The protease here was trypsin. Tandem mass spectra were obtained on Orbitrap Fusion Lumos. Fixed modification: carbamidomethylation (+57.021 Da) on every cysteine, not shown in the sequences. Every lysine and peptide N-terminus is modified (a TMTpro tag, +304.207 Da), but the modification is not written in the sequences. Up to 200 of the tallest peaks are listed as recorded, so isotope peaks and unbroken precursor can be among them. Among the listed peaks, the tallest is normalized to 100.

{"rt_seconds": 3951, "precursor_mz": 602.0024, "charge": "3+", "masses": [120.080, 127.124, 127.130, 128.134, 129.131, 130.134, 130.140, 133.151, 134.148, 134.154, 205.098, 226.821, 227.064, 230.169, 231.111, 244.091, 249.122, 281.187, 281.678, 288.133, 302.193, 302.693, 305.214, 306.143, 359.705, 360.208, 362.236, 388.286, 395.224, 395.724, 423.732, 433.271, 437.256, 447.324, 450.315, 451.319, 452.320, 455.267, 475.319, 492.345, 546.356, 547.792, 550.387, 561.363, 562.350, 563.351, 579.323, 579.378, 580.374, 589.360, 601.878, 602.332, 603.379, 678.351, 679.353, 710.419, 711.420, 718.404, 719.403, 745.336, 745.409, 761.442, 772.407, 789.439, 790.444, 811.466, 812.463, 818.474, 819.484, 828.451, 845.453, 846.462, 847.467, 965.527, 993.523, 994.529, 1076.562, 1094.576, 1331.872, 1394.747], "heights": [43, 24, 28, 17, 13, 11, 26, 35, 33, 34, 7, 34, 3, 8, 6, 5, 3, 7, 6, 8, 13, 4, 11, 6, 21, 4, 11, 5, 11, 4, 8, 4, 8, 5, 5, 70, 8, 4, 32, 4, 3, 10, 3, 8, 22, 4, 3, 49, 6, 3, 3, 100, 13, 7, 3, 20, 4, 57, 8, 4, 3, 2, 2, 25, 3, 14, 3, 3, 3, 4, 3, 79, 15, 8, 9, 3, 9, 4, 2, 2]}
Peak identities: 120.080 imm. F, 127.124 reporter ion, 127.130 reporter ion, 128.134 reporter ion, 129.131 reporter ion, 130.134 reporter ion, 130.140 reporter ion, 133.151 reporter ion, 134.148 reporter ion, 134.154 reporter ion, 205.098 internal GF, 231.111 internal FT-H2O, 244.091 internal QD, 249.122 internal FT, 281.678 y2-NH3^2+, 288.133 internal GFT-H2O, 305.214 whole tag, 306.143 internal GFT, 362.236 b1, 447.324 a2, 451.319 y1, 452.320 y1 isotope, 475.319 b2, 561.363 y2-H2O, 562.350 y2-NH3, 563.351 y2-NH3 isotope, 579.378 y2, 710.419 y3, 711.420 y3 isotope, 718.404 b4, 719.403 b4 isotope, 761.442 a5, 772.407 b5-NH3, 789.439 b5, 790.444 b5 isotope, 811.466 y4, 812.463 y4 isotope, 828.451 b6-H2O, 846.462 b6, 847.467 b6 isotope, 993.523 b7, 994.529 b7 isotope, 1076.562 b8-H2O, 1094.576 b8
Candidate: GLQDAGFTMQK
Match confidence: 0.99
Modifications: only the fixed ones
Chemical formula: C67[13C]14H132N16[15N]4O23S
Matched intensity: 70%
Cleavages seen: 9 of 10
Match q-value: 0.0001
Precursor neutral mass: 1802.985 Da